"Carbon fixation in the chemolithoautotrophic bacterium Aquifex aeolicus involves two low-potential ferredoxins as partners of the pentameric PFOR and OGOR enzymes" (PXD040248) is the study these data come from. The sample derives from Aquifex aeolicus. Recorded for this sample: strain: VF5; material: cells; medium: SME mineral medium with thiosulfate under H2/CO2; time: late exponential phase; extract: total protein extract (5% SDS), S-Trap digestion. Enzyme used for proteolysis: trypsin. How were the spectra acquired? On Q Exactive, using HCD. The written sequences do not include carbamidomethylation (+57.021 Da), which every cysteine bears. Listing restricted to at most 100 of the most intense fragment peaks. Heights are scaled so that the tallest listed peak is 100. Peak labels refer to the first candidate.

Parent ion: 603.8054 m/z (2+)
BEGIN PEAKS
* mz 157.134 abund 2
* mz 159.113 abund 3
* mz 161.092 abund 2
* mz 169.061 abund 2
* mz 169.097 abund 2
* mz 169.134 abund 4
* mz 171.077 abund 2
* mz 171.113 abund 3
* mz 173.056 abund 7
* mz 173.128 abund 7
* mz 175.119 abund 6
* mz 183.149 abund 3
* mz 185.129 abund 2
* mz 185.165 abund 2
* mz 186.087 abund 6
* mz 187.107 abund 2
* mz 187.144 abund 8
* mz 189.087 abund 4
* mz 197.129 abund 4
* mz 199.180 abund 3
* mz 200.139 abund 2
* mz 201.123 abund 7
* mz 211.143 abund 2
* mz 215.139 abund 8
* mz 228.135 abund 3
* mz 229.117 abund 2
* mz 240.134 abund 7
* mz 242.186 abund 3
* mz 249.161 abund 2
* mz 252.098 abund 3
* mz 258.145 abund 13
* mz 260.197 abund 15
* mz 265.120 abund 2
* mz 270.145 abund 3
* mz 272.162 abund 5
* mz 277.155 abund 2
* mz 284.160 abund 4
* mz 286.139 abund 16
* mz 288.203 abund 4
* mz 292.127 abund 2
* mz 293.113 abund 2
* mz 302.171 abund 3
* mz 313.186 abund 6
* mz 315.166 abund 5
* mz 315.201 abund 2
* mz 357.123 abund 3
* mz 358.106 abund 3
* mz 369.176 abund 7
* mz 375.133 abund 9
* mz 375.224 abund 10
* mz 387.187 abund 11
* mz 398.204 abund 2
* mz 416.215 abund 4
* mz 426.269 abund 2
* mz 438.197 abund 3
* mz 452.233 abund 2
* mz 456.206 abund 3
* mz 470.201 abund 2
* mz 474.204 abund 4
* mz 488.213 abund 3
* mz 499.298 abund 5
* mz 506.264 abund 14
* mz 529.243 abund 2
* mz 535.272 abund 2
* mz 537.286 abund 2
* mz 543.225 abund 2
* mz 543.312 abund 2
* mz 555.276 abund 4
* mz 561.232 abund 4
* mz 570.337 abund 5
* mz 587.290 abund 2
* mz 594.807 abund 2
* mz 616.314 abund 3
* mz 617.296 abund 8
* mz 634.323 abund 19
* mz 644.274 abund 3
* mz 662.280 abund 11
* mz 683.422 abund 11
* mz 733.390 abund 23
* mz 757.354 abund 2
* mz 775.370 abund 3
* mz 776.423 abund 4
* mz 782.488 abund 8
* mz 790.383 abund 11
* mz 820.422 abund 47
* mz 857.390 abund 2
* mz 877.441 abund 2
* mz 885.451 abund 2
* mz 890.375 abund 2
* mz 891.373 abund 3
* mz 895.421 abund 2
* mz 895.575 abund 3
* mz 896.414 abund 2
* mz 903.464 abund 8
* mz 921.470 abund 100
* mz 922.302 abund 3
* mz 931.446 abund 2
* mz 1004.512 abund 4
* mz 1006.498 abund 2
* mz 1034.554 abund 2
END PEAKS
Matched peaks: y2 +IK at 260.197, y3 +D at 375.224, y4 +M at 506.264, y5 +Q at 634.323, y6 +V at 733.390, y7 +S at 820.422, y8 +T at 921.470, y9 +I at 1034.554, b2 +DG at 173.056, b3 +I at 286.139, b4 +T at 387.187, y2-18 at 242.186, y5-18 at 616.314, y5-17 at 617.296, y8-18 at 903.464, y8-18^2 at 452.233, y10-18^2 at 537.286, b4-18 at 369.176, b5-18 at 456.206, b6-18 at 555.276, a3 at 258.145, internal SV-28 at 159.113, internal TS-28 at 161.092, internal SV-18 at 169.097, internal TS-18 at 171.077, internal GI at 171.113, internal SV at 187.107, internal IT-28 at 187.144, internal TS at 189.087, internal IT-18 at 197.129, internal VQ-28 at 200.139, internal DI-28 at 201.123, internal IT at 215.139, internal VQ at 228.135, internal DI at 229.117, internal GIT at 272.162, internal ITS-18 at 284.160, internal ITS at 302.171, internal SVQ at 315.166, internal QMD at 375.133, internal TSVQ at 416.215, internal VQMD at 474.204
Proposed peptide: DGITSVQMDIK - secure
Modifications: none | Formula: C50H87N13O19S | Matched intensity: 67% | Backbone bonds with an ion: 8 of 10 | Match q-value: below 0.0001 | Organism: Aquifex aeolicus | Order taken from the database: D1-G2, I10-K11